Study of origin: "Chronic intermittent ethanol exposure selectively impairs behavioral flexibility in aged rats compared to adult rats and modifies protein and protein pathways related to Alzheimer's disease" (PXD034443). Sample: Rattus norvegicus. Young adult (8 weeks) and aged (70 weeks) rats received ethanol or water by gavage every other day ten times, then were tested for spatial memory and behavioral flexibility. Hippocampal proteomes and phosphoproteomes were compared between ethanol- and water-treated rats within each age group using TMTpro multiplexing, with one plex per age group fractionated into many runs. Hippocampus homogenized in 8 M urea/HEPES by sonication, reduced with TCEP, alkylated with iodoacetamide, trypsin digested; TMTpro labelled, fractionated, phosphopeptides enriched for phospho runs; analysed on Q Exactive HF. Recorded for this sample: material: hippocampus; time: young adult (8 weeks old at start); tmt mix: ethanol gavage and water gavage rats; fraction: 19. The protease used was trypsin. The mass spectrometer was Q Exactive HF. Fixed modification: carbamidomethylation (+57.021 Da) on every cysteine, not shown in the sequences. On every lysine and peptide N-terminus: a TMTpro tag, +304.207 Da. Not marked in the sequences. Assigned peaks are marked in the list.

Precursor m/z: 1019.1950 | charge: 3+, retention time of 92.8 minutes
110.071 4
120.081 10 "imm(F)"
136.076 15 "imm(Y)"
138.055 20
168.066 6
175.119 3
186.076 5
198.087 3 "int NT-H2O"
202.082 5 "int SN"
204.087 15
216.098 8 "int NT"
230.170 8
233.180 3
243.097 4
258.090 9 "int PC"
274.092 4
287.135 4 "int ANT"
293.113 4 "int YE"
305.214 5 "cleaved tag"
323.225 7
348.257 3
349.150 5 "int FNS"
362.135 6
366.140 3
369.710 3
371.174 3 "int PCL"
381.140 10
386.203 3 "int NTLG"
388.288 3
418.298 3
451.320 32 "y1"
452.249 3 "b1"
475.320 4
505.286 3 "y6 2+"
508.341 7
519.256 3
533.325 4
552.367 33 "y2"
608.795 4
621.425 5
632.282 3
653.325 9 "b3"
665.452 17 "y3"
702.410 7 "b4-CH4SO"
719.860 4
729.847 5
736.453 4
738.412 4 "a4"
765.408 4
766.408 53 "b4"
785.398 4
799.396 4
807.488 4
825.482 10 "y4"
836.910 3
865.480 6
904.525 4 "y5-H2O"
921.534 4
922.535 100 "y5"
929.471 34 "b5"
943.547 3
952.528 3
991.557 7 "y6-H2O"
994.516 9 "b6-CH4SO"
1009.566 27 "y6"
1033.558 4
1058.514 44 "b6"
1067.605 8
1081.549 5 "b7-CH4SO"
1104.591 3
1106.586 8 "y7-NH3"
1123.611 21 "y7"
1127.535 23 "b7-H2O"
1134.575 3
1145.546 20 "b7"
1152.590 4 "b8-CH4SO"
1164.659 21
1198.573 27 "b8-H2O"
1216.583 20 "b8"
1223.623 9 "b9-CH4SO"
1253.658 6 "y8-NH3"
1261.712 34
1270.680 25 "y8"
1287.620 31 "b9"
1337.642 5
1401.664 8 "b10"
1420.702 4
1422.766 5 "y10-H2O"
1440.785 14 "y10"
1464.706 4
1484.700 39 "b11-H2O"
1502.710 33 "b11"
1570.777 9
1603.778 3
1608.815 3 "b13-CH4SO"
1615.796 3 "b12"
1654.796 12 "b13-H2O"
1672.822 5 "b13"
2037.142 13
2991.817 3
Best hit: M(ox)SNIYESAANTLGIFNSPCLTK
Confidence: 99%
Modifications: oxidation on M1
Intensity explained: 72%
Bond coverage: 20 of 21
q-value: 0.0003
Order not shown by the fragments: S2-N3